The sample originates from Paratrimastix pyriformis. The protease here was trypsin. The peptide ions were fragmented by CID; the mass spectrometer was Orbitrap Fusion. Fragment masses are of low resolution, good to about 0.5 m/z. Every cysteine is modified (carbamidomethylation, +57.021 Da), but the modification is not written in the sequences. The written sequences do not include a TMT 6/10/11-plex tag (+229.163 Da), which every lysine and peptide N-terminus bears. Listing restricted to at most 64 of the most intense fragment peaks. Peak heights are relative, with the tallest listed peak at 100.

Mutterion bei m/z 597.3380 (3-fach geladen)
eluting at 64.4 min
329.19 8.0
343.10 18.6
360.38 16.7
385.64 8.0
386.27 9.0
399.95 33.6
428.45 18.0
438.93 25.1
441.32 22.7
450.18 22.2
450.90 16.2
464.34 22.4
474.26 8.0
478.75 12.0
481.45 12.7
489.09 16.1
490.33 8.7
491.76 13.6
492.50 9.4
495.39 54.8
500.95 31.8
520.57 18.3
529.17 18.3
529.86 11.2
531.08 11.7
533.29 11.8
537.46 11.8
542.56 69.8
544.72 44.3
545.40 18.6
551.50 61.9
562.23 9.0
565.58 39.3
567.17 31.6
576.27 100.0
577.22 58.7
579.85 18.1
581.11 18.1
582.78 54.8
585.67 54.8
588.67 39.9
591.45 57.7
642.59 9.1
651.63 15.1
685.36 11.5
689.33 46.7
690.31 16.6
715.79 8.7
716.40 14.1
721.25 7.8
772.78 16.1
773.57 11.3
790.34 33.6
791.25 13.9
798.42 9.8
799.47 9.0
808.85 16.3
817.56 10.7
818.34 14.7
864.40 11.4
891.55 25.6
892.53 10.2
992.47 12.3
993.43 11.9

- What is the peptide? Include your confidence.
  REAVLTTTISENAR, very strong

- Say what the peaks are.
  343.10 = b4++ or y3-NH3 | 360.38 = y3 | 386.27 = b1 | 399.95 = b5++ | 489.09 = y4 | 500.95 = b7++ | 551.50 = b8++ | 576.27 = y5 | 591.45 = parent-H2O+++ | 651.63 = b10++ | 685.36 = b4 | 689.33 = y6 | 690.31 = y6 isotope | 790.34 = y7 | 791.25 = y7 isotope | 798.42 = b5 | 891.55 = y8 | 892.53 = y8 isotope | 992.47 = y9

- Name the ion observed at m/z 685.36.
  The annotation at m/z 685.36 is b4, which stands for the first 4 residues (REAV), charge 1+.